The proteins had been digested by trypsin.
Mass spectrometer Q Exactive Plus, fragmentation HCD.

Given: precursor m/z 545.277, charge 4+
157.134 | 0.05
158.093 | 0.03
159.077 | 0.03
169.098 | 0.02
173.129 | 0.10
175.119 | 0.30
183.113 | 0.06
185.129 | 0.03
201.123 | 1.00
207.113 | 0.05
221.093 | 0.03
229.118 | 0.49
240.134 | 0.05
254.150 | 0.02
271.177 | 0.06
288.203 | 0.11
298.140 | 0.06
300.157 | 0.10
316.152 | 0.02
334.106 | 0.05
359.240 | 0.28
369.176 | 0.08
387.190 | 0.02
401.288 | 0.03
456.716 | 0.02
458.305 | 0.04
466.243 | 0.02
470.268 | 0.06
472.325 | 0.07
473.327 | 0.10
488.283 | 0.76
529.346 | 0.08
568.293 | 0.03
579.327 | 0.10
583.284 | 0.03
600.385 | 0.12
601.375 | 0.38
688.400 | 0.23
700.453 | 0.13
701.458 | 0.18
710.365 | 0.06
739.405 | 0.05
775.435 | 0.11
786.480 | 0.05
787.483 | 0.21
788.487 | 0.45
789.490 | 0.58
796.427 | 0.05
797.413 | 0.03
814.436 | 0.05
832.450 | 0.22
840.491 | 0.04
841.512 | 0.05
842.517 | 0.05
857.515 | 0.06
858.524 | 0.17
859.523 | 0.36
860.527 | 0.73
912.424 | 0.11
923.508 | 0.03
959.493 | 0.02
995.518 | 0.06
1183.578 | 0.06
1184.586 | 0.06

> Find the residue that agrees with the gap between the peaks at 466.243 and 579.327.
Observed difference: 113.084. Matching residue: leucine or isoleucine (L/I). Residue mass: 113.084.

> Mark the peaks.
158.093: y1-NH3+
175.119: y1+
271.177: y2-NH3+
288.203: y2+
298.140: internal SDL-H2O
316.152: internal SDL
334.106: internal MSD
359.240: y3+
387.190: internal DLSA
456.716: b8++
466.243: b4+
488.283: y4+
568.293: y11-H2O++
579.327: b5+
583.284: b11-H2O++
688.400: y6+
710.365: b6+
775.435: y7+
814.436: y8-H2O+
832.450: y8+
912.424: b8+
995.518: y9+
1183.578: b11+
1184.586: b11+ isotope

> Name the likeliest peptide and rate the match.
- KHEALMSDLSAYGSSIQ(+0.98)ALR (near certain, 99%)

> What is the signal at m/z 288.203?
The peak at m/z 288.203 is y2+: the last 2 residues (LR), charge 1+.